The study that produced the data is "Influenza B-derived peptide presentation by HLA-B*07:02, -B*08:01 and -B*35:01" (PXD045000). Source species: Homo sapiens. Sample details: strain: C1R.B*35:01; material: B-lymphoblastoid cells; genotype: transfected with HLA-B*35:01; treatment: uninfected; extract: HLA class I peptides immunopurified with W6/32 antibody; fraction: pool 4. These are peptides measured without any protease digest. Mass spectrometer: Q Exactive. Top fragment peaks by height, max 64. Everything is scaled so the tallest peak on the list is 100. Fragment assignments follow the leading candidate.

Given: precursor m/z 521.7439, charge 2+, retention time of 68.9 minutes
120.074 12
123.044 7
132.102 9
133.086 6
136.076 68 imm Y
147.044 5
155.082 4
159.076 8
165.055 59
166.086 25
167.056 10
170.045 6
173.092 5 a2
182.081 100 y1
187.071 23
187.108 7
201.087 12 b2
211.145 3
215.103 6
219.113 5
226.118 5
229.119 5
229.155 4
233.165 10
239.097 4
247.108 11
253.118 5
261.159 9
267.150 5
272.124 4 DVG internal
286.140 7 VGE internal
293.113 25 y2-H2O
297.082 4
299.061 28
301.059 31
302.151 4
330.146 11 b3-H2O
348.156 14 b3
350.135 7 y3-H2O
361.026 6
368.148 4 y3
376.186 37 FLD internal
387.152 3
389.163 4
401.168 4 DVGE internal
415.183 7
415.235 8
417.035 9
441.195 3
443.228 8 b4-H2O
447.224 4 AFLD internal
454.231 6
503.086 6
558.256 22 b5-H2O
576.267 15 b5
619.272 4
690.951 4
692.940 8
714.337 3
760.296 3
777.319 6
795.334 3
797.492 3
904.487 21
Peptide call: EAFLDVGEY
Certainty: 99%
PTMs: none
Chemical formula: C48H67N9O17
Error: +7.4 ppm
Bond coverage: 5 of 8
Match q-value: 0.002
Precursor neutral mass: 1041.473 Da
Residues whose order the peaks leave open: E1-A2, L4-D5, G7-E8